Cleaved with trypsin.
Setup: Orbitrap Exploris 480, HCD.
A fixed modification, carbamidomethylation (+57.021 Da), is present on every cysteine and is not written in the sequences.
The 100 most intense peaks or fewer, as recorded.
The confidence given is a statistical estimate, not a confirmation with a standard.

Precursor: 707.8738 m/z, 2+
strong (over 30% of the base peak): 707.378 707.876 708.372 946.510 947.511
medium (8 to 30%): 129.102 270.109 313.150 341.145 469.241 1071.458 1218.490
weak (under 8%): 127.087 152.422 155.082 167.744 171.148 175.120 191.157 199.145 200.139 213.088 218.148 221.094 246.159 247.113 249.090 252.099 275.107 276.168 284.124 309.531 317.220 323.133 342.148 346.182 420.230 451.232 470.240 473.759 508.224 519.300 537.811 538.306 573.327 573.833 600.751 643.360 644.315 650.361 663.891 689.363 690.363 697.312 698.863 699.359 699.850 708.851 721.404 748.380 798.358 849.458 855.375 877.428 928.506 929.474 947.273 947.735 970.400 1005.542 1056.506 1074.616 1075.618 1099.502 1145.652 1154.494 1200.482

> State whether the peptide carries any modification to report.
No, none.

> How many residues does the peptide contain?
14 residues in total.

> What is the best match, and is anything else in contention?
GPDAKPQAGYAIAR
ID confidence: secure, 99%
Next best: none close

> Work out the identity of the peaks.
- 127.09: a_2
- 155.08: b_2
- 175.12: y_1
- 200.14: internal AK
- 213.09: internal PD
- 221.09: internal GY
- 246.16: y_2
- 252.10: b_3-18
- 270.11: b_3
- 284.12: internal PDA
- 313.15: a_4
- 323.13: b_4-18
- 341.15: b_4
- 342.15: b_4 iso1
- 451.23: b_5-18
- 469.24: b_5
- 470.24: b_5 iso1
- 473.76: y_9^2
- 537.81: y_10^2
- 573.33: y_11^2
- 573.83: y_11^2 iso1
- 650.36: y_6
- 698.86: parent-18^2
- 699.36: parent-17^2
- 707.88: parent^2
- 708.37: parent^2 iso1
- 721.40: y_7
- 849.46: y_8
- 929.47: y_9-17
- 946.51: y_9
- 947.51: y_9 iso1
- 1056.51: b_11
- 1074.62: y_10
- 1075.62: y_10 iso1
- 1145.65: y_11
Probably co-isolated: VVM(ox)TDGTEYETR/2 at m/z 708.82, with b_2 199.15, y_2 276.17, b_3 346.18, y_5 697.31, y_6 798.36, y_9 1071.46, y_10 1218.49